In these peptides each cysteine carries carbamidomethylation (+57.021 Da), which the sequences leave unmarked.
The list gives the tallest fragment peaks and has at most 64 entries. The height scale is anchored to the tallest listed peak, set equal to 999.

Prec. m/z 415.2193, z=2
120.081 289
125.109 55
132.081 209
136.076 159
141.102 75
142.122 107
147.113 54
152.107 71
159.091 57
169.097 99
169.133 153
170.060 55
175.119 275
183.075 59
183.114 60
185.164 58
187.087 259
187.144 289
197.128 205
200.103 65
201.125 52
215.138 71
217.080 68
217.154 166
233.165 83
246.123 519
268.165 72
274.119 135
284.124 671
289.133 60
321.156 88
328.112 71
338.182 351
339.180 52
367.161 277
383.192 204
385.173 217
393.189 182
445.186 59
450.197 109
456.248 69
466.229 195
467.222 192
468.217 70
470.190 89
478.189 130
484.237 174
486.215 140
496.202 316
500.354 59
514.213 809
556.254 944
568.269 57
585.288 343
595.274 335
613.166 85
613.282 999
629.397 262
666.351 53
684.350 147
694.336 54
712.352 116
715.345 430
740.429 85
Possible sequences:
1. VPADTEVV: high
Modifications: none
Formula: C36H60N8O14
Precursor mass error: +1.4 ppm
Explained intensity: 39%
Bond coverage: 6 of 7
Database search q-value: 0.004
Protein match: Triosephosphate isomerase (TPI1, P60174)
Species: Homo sapiens
Specificity: one end was not made by the enzyme
Order not shown by the fragments: V1-P2
Fragment assignments:
y2	217.154
b2	197.128
b3	268.165
b4	383.192
b5	484.237
b6	613.282
b7	712.352
b5-H2O	466.229
b6-H2O	595.274
b7-H2O	694.336
a2	169.133
a5	456.248
a6	585.288
int(PAD)	284.124
int(PADT)	385.173
int(PADTE)	514.213

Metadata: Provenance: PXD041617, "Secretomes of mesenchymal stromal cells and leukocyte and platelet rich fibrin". The sample originates from Homo sapiens. Conditions of this sample: material: L-PRF conditioned medium; extract: conditioned medium, 3 kDa ultrafiltration. Enzyme used for proteolysis: trypsin. Mass spectrometer: LTQ Orbitrap Elite. Fragmentation method: HCD.